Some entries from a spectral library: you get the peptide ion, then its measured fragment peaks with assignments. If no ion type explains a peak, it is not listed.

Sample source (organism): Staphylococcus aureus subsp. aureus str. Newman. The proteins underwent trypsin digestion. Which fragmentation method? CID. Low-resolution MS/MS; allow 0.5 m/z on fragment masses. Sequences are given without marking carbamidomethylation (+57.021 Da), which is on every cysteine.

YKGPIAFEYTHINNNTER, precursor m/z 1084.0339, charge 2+
(541.33 77) b5-H2O
(559.37 67) b5
(630.38 131) b6
(633.35 106) y5
(730.37 103) y6-NH3
(747.34 399) y6
(748.44 67) y6 iso1
(777.33 97) b7
(805.17 141) y13(2+)
(860.43 278) y7
(906.43 108) b8
(938.45 999) y16(2+)
(997.48 451) y8
(998.55 133) y8 iso1
(1002.64 121) y17(2+)
(1069.57 80) b9
(1075.24 107) parent-H2O(2+)
(1098.59 434) y9
(1099.50 110) y9 iso1
(1170.67 102) b10
(1261.71 581) y10
(1262.65 137) y10 iso1
(1307.79 139) b11
(1390.69 362) y11
(1391.70 139) y11 iso1
(1420.76 168) b12
(1534.84 70) b13
(1537.81 478) y12
(1538.78 168) y12 iso1
(1608.75 291) y13
(1609.87 155) y13 iso1
(1648.69 73) b14
(1992.90 83) b17
Confidence in the match: high

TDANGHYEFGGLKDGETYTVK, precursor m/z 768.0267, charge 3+
(520.91 92) y9(2+)
(596.31 90) b6
(611.55 88) y5
(634.60 103) y12(2+) or y17(3+)
(696.20 999) b13(2+) or y19(3+)
(708.15 342) y13(2+)
(734.69 308) y20(3+)
(744.61 77) b14-H2O(2+)
(753.64 257) b14(2+)
(759.50 156) b7
(797.56 121) y7
(846.68 82) b16(2+)
(854.29 347) y15(2+)
(888.38 194) b8
(894.54 90) y8-H2O
(912.47 376) y8
(913.42 108) y8 iso1
(951.28 403) y17(2+)
(1008.35 296) y18(2+)
(1029.17 75) b19(2+)
(1043.41 137) y19(2+)
(1149.65 85) b11
(1262.60 159) b12
Confidence in the match: high